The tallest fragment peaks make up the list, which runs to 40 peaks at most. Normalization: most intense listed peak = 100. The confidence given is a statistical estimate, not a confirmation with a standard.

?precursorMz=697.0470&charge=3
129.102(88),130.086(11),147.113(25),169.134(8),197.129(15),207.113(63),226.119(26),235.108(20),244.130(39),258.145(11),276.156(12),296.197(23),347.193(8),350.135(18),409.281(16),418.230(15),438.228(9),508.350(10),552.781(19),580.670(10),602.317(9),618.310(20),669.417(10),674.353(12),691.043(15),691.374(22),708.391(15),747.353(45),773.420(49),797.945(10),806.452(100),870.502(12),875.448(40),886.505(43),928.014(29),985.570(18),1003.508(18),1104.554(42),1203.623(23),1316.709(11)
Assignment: SFDKPVVIVTQKEAEAAEK
Confidence: very high, 99%
Chemical formula: C93H153N23O31
Monoisotopic mass: 2088.1103 Da
Matched intensity: 96%
Bond coverage: 15 of 18
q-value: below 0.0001
Protein: Putative aminopeptidase (Celly_0601, F0RAP3)
Location: 291-309
Protein's organism: Cellulophaga lytica
Residues whose order the peaks leave open: S1-F2, P5-V6, A14-E15
Peak labels:
129.10 y1-H2O
130.09 y1-NH3
147.11 y1
169.13 internal PV-CO
197.13 internal PV
207.11 a2
235.11 b2
244.13 internal DK
258.15 y2-H2O
276.16 y2
296.20 internal PVV
347.19 y3
350.14 b3
409.28 internal PVVI
418.23 y4
438.23 y8^2+
508.35 internal PVVIV
552.78 y10^2+
580.67 y16^3+
602.32 y11^2+
618.31 y6
674.35 b6
691.04 precursor-H2O^3+
691.37 precursor-NH3^3+
708.39 y13^2+
747.35 y7
773.42 b7
797.95 y15-NH3^2+
806.45 y15^2+
870.50 y16^2+
875.45 y8
886.51 b8
928.01 y17^2+
985.57 b9
1003.51 y9
1104.55 y10
1203.62 y11
1316.71 y12

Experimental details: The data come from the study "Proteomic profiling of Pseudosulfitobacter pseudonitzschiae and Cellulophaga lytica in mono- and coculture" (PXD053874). The study covers Cellulophaga lytica and Pseudosulfitobacter pseudonitzschiae. The study examines how coculture on agar affects the proteomes of the marine bacteria Pseudosulfitobacter pseudonitzschiae SW and Cellulophaga lytica PlyA2, which interact through microbial hitchhiking. Monocultures of each strain and cocultures were grown on rich marine agar, with four biological replicate plates per condition, and analysed by label-free shotgun proteomics. The sample: material: cells from agar colonies; medium: RMAR agar (1.2% agar). Proteins were cut into peptides with trypsin. Measured on Orbitrap Exploris 480 (HCD).